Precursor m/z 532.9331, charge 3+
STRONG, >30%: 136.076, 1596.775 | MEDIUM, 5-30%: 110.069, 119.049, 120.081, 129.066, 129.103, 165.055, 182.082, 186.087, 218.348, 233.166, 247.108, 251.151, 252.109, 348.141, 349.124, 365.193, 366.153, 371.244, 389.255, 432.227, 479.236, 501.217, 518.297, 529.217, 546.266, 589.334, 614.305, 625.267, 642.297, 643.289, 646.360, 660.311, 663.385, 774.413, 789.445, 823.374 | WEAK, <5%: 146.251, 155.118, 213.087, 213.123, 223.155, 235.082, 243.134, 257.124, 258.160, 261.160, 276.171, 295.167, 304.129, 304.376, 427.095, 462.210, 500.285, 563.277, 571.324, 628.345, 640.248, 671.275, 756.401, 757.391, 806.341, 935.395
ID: KFIEAGQYNNHLY
Probability correct: 99%
Error: +2.6 ppm
Explained intensity: 74%
Backbone bonds with an ion: 11 of 12
Protein: Disks large homolog 1 (DLG1, Q12959)
Protein positions: 777-789
Observed mass: 1595.777 Da
Order not fixed by the main ion series: K1-F2
Fragment matches:
ion	m/z
Y immonium	136.076
parent	1596.775
H immonium	110.069
b4	518.297
y6	823.374
y5	660.311
y1	182.082
internal NNH	366.153
b5	589.334
b7	774.413
b6	646.360
y3	432.227
internal GQ	186.087
internal AG	129.066
b3	389.255
internal YNNH	529.217
y5-NH3	643.289
internal NNHL	479.236
internal HL	251.151
internal NH	252.109
b3-H2O	371.244
F immonium	120.081
y4	546.266
internal NHL	365.193
internal FI-CO	233.166
b6-H2O	628.345
internal AGQ	257.124
y2	295.167
b4-H2O	500.285
b7-H2O	756.401
b5-H2O	571.324
b2	276.171
internal IE	243.134
internal FI	261.160
internal HL-CO	223.155
b7-NH3	757.391
b2-H2O	258.160
y6-NH3	806.341

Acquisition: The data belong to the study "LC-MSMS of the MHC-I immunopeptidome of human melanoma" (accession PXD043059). Material from Homo sapiens was analysed. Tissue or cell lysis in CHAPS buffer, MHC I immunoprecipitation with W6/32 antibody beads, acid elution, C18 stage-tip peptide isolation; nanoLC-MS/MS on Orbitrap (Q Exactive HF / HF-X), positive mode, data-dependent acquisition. The sample: extract: MHC class I immunoprecipitated peptides. Keep in mind that nobody digested this sample with a protease before measuring it.